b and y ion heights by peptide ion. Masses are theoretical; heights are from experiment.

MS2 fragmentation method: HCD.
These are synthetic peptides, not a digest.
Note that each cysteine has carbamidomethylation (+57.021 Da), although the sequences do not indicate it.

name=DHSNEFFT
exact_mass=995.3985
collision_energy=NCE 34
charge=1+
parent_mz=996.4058
253.09: 100.0 b2
340.13: 31.0 b3
454.17: 15.0 b4
583.21: 45.0 b5
730.28: 20.0 b6
877.35: 5.0 b7
$$$$

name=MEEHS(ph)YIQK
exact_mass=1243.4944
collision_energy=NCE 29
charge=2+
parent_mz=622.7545
147.11: 100.0 y1
261.09: 64.0 b2
275.17: 50.0 y2
388.26: 21.0 y3
390.13: 19.0 b3
428.19: 17.0 y6++
492.71: 29.0 y7++
527.19: 35.0 b4
551.32: 36.0 y4
557.23: 25.0 y8++
718.32: 29.0 y5
857.25: 19.0 b6
970.34: 74.0 b7
1098.40: 27.0 b8
$$$$

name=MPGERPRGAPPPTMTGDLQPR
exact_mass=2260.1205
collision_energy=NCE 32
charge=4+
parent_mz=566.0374
175.12: 11.7 y1
257.16: 2.1 y4++
272.17: 28.7 y2
286.14: 4.3 b5++
318.16: 10.6 b9+++
350.52: 56.4 b10+++
382.87: 5.3 b11+++
393.71: 6.4 y7++
400.23: 18.1 y3
448.90: 6.4 b13+++
476.74: 77.6 b9++
509.75: 2.1 y9++
513.31: 44.7 y4
525.27: 26.6 b10++
526.26: 9.6 b15+++
545.27: 3.2 b16+++
573.80: 10.6 b11++
621.31: 2.1 b18+++
622.32: 4.3 b12++
628.34: 30.9 y5
655.33: 4.3 y12++
659.34: 22.3 y18+++
672.85: 100.0 b13++
678.35: 4.3 y19+++
685.36: 87.3 y6
710.70: 5.3 y20+++
738.37: 40.4 b14++
786.41: 64.9 y7
788.89: 3.2 b15++
874.91: 12.8 b17++
917.45: 17.0 y8
1018.50: 5.3 y9
$$$$

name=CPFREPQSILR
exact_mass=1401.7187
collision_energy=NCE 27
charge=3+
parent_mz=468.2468
175.12: 8.0 y1
244.66: 1.0 y4++
258.09: 3.0 b2
281.13: 2.0 b4++
288.20: 9.0 y2
345.66: 7.0 b5++
357.22: 10.0 y6++
394.18: 5.0 b6++
401.29: 9.0 y3
405.16: 3.0 b3
458.21: 7.0 b7++
488.32: 47.0 y4
499.79: 21.0 y8++
501.73: 2.0 b8++
573.32: 84.0 y9++
616.38: 9.0 y5
621.85: 100.0 y10++
690.30: 6.0 b5
713.43: 11.0 y6
787.36: 2.0 b6
$$$$